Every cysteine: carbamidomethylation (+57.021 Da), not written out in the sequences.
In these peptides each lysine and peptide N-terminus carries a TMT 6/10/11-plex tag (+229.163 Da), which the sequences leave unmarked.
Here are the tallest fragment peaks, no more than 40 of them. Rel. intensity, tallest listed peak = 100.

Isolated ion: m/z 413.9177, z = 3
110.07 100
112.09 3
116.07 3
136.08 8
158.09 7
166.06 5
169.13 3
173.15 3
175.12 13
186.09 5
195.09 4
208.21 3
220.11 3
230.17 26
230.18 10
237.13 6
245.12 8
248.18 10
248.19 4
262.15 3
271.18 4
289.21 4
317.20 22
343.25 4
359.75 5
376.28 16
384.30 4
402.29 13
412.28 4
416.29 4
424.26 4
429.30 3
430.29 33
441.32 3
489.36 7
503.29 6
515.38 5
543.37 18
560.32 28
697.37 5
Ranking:
1) SIIHGGAISR (confident)
Modifications: only the fixed ones
Molecular formula: C51[13C]4H95N16[15N]O15
Calculated monoisotopic mass: 1238.7298 Da
Share of listed intensity explained: 74%
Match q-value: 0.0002
Source protein: Multiple PDZ domain protein (MPDZ, O75970)
Protein's organism: Homo sapiens
Observed mass: 1238.731 Da
Assigned peaks:
110.07 100 imm. H
112.09 3 imm. R-NH3
116.07 3 unknown
136.08 8 unknown
158.09 7 y(1)-NH3
166.06 5 unknown
169.13 3 unknown
173.15 3 unknown
175.12 13 y(1)
186.09 5 int. GGA
195.09 4 int. HG
208.21 3 unknown
220.11 3 unknown
230.17 26 whole tag
230.18 10 unknown
237.13 6 unknown
245.12 8 y(2)-NH3
248.18 10 unknown
248.19 4 unknown
262.15 3 y(2)
271.18 4 unknown
289.21 4 a(1)
317.20 22 b(1)
343.25 4 unknown
359.75 5 unknown
376.28 16 unknown
384.30 4 unknown
402.29 13 a(2)
412.28 4 b(2)-H2O
416.29 4 unknown
424.26 4 b(7)-H2O++
429.30 3 unknown
430.29 33 b(2)
441.32 3 unknown
489.36 7 unknown
503.29 6 y(5)
515.38 5 a(3)
543.37 18 b(3)
560.32 28 y(6)
697.37 5 y(7)

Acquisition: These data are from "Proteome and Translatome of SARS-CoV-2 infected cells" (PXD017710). This sample is of Homo sapiens origin. Conditions of this sample: run type: fraction series; material: cells; fraction: 8. Cleavage enzyme: trypsin. How were the spectra acquired? On Q Exactive HF, using HCD.